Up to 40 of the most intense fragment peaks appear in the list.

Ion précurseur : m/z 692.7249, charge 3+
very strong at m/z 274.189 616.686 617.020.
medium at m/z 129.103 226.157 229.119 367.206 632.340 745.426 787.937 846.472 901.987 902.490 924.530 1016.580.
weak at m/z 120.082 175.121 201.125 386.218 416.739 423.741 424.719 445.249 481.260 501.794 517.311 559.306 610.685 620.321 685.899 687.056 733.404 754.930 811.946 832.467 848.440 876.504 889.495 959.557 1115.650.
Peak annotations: y1 (175.121); a2 (201.125); PK internal (226.157); b2 (229.119); y2 (274.189); y7^2 (423.741); b8^2 (424.719); b9^2 (481.260); y4 (517.311); b11^2 (559.306); y17^3 (616.686); y17^3+i (617.020); PKDHAA internal (620.321); y5 (632.340); y13^2 (685.899); precursor-17^3 (687.056); y6 (745.426); y15^2 (811.946); y7 (846.472); b8 (848.440); b17^2 (901.987); b17^2+i (902.490); y17^2 (924.530); y8 (959.557); y9 (1016.580); y10 (1115.650)
Peptide candidates:
#1 LDPKDHAALVGLTLDKDVR - 0.99
Mods: none | Explained intensity: 79% | From protein: Outer membrane lipid asymmetry maintenance protein MlaD (mlaD, A0A4V0YQW6) | Order not fixed by the main ion series: L1-D2, P3-K4, D5-H6, K16-D17

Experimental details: Proteolysis: trypsin. Instrument = Orbitrap Exploris 480; fragmentation = HCD.